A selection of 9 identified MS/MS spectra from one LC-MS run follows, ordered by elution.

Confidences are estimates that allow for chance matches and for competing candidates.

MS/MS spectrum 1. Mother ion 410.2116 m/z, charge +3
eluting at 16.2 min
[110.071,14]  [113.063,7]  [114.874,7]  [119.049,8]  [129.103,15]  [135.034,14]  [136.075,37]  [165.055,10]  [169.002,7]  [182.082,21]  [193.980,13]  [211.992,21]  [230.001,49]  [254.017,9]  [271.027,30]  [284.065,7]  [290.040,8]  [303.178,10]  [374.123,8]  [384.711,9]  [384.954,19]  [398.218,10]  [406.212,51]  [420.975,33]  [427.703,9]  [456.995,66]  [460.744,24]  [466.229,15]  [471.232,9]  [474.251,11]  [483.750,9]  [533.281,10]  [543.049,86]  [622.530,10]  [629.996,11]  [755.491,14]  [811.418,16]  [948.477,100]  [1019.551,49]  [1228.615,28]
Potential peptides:
1) REQGPSRHVY | 90%
Precursor mass error: +1.7 ppm
Residues the ladder does not order: R1-G4, P5-R7
Peak labels: 182.082 y1+, 471.232 b4+, 811.418 b7+, 406.212 b7++, 948.477 b8+, 466.229 b8-NH3++, 1228.615 prec+, 398.218 int GPSR, 110.071 Imm-H, 136.075 Imm-Y

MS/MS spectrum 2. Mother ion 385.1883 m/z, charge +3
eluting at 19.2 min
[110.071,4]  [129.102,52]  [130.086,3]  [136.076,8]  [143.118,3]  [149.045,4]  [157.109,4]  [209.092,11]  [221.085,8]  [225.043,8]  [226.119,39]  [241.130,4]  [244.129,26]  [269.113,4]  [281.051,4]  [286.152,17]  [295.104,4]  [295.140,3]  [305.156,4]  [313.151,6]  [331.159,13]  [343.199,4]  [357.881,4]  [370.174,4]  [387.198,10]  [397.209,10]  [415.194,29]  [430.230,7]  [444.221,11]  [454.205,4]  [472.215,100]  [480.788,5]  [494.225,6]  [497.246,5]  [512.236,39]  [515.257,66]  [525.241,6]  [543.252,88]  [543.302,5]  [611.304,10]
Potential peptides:
1) REEGAVDKSY | 99%
Precursor mass error: +1.7 ppm
Residues the ladder does not order: R1-E2, S9-Y10
Peak labels: 269.113 y2+, 397.209 y3+, 512.236 y4+, 611.304 y5+, 286.152 b2+, 415.194 b3+, 472.215 b4+, 543.252 b5+, 494.225 y4-H2O+, 454.205 b4-H2O+, 525.241 b5-H2O+, 313.151 b6-NH3++, 370.174 b7-H2O++, 387.198 a3+, 444.221 a4+, 515.257 a5+, 244.129 int DK, 331.159 int DKS, 343.199 int VDK, 430.230 int VDKS, 136.076 Imm-Y

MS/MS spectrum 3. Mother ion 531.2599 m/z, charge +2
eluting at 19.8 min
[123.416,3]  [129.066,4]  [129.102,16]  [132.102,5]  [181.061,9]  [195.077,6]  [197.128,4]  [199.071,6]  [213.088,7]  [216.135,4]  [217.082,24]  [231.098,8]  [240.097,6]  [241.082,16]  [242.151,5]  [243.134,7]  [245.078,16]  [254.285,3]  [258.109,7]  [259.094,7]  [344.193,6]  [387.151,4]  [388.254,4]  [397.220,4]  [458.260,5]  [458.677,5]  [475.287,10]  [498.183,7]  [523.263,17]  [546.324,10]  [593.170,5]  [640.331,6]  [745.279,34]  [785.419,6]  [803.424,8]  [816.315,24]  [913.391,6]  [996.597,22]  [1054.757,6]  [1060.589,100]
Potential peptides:
1) EEEQASKQI | 99%
Precursor mass error: +1.5 ppm
Residues the ladder does not order: E3-Q4, K7-Q8
Peak labels: 132.102 y1+, 388.254 y3+, 475.287 y4+, 546.324 y5+, 803.424 y7+, 259.094 b2+, 242.151 y2-H2O+, 243.134 y2-NH3+, 458.260 y4-NH3+, 785.419 y7-H2O+, 241.082 b2-H2O+, 498.183 b4-H2O+, 913.391 b8-NH3+, 231.098 a2+, 344.193 int SKQ, 387.151 int EEQ

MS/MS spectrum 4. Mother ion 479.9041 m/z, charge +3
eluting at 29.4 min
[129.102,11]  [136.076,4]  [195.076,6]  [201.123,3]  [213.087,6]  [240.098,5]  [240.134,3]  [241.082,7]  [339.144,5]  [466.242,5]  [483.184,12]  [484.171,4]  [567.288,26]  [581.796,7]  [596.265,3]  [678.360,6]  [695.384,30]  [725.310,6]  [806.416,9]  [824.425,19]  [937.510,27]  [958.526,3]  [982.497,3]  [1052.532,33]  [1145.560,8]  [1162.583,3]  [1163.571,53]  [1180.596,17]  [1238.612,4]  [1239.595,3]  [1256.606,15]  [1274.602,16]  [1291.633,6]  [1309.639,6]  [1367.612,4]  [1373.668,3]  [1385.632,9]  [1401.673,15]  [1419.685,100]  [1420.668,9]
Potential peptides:
1) QEQDLEKTRQY | 99%
Precursor mass error: +0.6 ppm
Residues the ladder does not order: R9-Y11
Peak labels: 466.242 y3+, 567.288 y4+, 695.384 y5+, 824.425 y6+, 937.510 y7+, 1052.532 y8+, 1180.596 y9+, 1309.639 y10+, 678.360 y5-NH3+, 806.416 y6-H2O+, 1162.583 y9-H2O+, 1163.571 y9-NH3+, 581.796 y9-H2O++, 1291.633 y10-H2O+, 240.098 b2-H2O+, 241.082 b2-NH3+, 483.184 b4-H2O+, 484.171 b4-NH3+, 596.265 b5-H2O+, 725.310 b6-H2O+, 1238.612 b10-H2O+, 1239.595 b10-NH3+, 136.076 Imm-Y

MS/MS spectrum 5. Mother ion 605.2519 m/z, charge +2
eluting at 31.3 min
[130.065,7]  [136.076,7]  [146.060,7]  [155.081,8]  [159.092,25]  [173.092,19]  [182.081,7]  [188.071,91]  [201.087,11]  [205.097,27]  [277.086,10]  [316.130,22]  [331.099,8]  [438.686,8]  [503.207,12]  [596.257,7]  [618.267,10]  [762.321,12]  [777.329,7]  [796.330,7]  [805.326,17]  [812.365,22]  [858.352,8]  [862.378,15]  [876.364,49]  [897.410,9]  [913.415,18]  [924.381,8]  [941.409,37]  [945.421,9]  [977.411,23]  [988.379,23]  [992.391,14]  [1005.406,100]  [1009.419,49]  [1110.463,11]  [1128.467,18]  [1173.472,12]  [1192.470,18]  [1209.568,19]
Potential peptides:
1) AEM(+15.99)NRGSNEW | 99%
Precursor mass error: +1.0 ppm
Residues the ladder does not order: A1-E2, N4-R5, G6-S7
Peak labels: 205.097 y1+, 862.378 y7+, 1009.419 y8+, 201.087 b2+, 618.267 b5+, 762.321 b7+, 876.364 b8+, 438.686 b8++, 1005.406 b9+, 503.207 b9++, 316.130 y2-H2O+, 945.421 y8-CH4SO+, 992.391 y8-NH3+, 812.365 b8-CH4SO+, 858.352 b8-H2O+, 941.409 b9-CH4SO+, 988.379 b9-NH3+, 173.092 a2+, 977.411 a9+, 277.086 int EM(+15.99), 159.092 Imm-W

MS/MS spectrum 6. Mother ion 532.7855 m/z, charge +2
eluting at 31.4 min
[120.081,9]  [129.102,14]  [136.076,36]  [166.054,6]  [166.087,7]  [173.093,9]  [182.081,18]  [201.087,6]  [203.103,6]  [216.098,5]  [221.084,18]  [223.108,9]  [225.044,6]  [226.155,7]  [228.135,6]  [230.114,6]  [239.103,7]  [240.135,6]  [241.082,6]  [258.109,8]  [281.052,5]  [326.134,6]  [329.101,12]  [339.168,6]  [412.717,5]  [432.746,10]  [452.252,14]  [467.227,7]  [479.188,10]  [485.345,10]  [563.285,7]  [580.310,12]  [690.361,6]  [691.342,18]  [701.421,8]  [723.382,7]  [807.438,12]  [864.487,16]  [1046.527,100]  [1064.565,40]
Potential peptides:
1) AEYSEPKKL | 90%
Precursor mass error: +1.4 ppm
Residues the ladder does not order: A1-E2, S4-E5, P6-L9
Peak labels: 485.345 y4+, 701.421 y6+, 864.487 y7+, 432.746 y7++, 201.087 b2+, 173.093 a2+, 1064.565 prec+, 136.076 Imm-Y

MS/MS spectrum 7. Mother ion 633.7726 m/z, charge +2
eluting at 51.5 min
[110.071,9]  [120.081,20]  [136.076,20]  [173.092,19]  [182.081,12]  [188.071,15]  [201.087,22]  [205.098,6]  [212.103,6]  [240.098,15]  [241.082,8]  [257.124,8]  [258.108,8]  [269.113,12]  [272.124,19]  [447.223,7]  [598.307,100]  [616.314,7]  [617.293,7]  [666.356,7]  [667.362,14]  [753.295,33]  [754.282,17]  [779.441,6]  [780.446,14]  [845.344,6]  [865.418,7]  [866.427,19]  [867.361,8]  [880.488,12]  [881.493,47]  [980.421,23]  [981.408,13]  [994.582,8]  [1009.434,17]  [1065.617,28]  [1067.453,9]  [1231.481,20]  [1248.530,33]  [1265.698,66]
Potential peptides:
1) QEFDNHINSY | 90%
Precursor mass error: -0.5 ppm
Residues the ladder does not order: Q1-E2, F3-N8
Peak labels: 182.081 y1+, 269.113 y2+, 1009.434 y8+, 258.108 b2+, 845.344 y7-NH3+, 240.098 b2-H2O+, 241.082 b2-NH3+, 753.295 b6-H2O+, 754.282 b6-NH3+, 867.361 b7-NH3+, 980.421 b8-H2O+, 981.408 b8-NH3+, 1067.453 b9-H2O+, 110.071 Imm-H, 120.081 Imm-F, 136.076 Imm-Y
Likely also present: AEAITLAERKY (2+), giving 201.087 b2+, 272.124 b3+, 666.356 y5+, 779.441 y6+, 880.488 y7+

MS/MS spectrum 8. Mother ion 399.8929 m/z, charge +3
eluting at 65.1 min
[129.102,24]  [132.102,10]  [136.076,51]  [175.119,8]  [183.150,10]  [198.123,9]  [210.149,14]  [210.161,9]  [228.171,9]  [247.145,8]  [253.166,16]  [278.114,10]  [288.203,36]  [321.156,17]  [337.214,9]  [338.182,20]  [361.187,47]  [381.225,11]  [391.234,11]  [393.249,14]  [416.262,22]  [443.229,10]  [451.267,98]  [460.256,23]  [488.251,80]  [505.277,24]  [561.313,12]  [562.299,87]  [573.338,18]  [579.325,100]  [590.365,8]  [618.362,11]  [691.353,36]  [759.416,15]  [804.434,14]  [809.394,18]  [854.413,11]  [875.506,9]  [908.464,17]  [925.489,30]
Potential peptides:
1) RYKQDVYLL | 90%
Precursor mass error: +1.3 ppm
Residues the ladder does not order: R1-D5, V6-L8
Peak labels: 132.102 y1+, 691.353 b5+, 136.076 Imm-Y
Likely also present: KVYNIQIRY (3+), giving 228.171 b2+, 338.182 y2+, 391.234 b3+, 451.267 y3+, 505.277 b4+, 579.325 y4+, 618.362 b5+

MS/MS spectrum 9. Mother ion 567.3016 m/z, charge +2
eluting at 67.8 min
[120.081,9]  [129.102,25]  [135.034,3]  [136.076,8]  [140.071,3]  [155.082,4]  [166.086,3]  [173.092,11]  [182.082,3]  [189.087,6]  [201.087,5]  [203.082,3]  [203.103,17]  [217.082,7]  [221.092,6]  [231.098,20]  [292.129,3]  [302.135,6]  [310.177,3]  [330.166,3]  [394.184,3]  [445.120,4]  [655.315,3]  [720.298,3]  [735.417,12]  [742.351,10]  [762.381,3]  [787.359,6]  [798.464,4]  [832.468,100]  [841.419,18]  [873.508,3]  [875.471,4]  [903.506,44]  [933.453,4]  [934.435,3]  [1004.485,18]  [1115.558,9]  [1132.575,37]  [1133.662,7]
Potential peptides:
1) TEAPGNLRLY | 90%
Precursor mass error: +0.9 ppm
Residues the ladder does not order: T1-E2, G5-L9
Peak labels: 182.082 y1+, 735.417 y6+, 832.468 y7+, 903.506 y8+, 231.098 b2+, 302.135 b3+, 203.103 a2+, 155.082 int PG, 173.092 int EA-CO, 201.087 int EA, 136.076 Imm-Y

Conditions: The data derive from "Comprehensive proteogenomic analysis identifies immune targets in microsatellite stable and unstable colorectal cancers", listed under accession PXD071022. This sample is of Homo sapiens origin. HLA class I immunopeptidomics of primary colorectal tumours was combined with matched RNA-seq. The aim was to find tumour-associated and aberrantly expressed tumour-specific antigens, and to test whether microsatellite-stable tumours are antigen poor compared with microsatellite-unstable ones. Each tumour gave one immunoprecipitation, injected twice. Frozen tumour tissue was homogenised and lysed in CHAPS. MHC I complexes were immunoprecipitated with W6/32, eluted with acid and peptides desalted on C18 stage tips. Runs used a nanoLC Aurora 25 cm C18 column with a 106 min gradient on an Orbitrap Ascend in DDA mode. Sample details: material: primary tumor tissue (sigmoid colon); clinical group: colon adenocarcinoma; extract: HLA class I peptides (W6/32 immunoprecipitation). The peptides were measured without protease digestion. The mass spectrometer was Orbitrap Ascend.